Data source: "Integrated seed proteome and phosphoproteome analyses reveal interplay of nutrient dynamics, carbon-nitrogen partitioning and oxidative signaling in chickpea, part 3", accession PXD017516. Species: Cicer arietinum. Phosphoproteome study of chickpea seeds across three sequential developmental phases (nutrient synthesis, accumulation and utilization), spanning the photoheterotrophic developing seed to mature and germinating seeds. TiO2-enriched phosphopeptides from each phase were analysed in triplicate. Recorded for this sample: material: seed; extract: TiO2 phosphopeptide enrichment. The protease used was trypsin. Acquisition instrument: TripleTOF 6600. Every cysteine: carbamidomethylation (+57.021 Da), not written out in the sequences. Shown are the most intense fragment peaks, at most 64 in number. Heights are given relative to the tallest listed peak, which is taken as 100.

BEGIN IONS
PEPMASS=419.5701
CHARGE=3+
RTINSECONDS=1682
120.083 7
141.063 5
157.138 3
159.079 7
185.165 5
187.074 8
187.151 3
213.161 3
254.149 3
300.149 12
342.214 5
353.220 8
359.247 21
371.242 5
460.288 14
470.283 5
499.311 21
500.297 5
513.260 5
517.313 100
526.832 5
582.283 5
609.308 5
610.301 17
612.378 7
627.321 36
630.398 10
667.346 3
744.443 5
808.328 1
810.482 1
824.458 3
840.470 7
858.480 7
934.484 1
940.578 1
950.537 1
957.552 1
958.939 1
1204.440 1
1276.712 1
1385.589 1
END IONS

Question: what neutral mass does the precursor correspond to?
Result 1255.688 Da; calc: (m/z − 1.00728) × 3.

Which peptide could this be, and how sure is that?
{"ADLVNNLGTIAR": 0.99}

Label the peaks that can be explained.
159.08 -> a2 | 185.17 -> internal LV-CO | 187.07 -> b2 | 213.16 -> internal LV | 342.21 -> y3-NH3 | 359.25 -> y3 | 460.29 -> y4 | 470.28 -> y9-H2O(2+) | 499.31 -> y5-H2O | 513.26 -> b5 | 517.31 -> y5 | 609.31 -> b6-H2O | 612.38 -> y6-H2O | 627.32 -> b6 | 630.40 -> y6 | 744.44 -> y7 | 840.47 -> y8-H2O | 858.48 -> y8 | 957.55 -> y9

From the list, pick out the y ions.
y3, y4, y5, y6, y7, y8 and y9.